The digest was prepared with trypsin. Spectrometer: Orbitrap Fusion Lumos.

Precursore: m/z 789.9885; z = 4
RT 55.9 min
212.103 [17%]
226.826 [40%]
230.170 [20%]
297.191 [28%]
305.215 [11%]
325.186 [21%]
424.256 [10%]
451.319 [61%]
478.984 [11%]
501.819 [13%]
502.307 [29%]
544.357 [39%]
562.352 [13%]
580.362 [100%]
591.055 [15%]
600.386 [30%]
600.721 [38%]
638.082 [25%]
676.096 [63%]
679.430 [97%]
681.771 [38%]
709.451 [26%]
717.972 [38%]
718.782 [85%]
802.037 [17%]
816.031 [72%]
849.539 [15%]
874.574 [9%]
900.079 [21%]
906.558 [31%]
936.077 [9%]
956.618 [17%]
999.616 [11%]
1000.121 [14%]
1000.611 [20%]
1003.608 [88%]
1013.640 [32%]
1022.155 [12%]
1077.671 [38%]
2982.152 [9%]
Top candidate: (tmtpro)-K(tmtpro)HQK(tmtpro)PVPALNQPGGIVEK(tmtpro) 0.99
Modified residues: a TMTpro tag on the N-terminus, a TMTpro tag on K1, a TMTpro tag on K4 and a TMTpro tag on K18
Precursor mass error: -1.3 ppm
Explained intensity: 82%
Cleavages seen: 13 of 17
Precursor neutral mass: 3155.925 Da
Residues whose order the peaks leave open: K1-H2, P5-V6, P7-A8, G14-I15
Peak assignments: 451.32 (y1+ +K(tmtpro)), 580.36 (y2+ +E), 679.43 (y3+ +V), 849.54 (y5+ +GI), 906.56 (y6+ +G), 1003.61 (y7+ +P), 502.31 (y7++), 874.57 (b2+ +(tmtpro)-K(tmtpro)H), 501.82 (b3++ +Q), 717.97 (b4++ +K(tmtpro)), 478.98 (b4+++), 816.03 (b6++ +PV), 544.36 (b6+++), 900.08 (b8++ +PA), 600.39 (b8+++), 956.62 (b9++ +L), 638.08 (b9+++), 1013.64 (b10++ +N), 676.10 (b10+++), 1077.67 (b11++ +Q), 718.78 (b11+++), 562.35 (y2-H2O+), 709.45 (b4-NH3++), 212.10 (PGG internal), 325.19 (PGGI internal), 424.26 (PGGIV internal), 305.22 (cleaved tag), 600.72 (b8+++ 13C)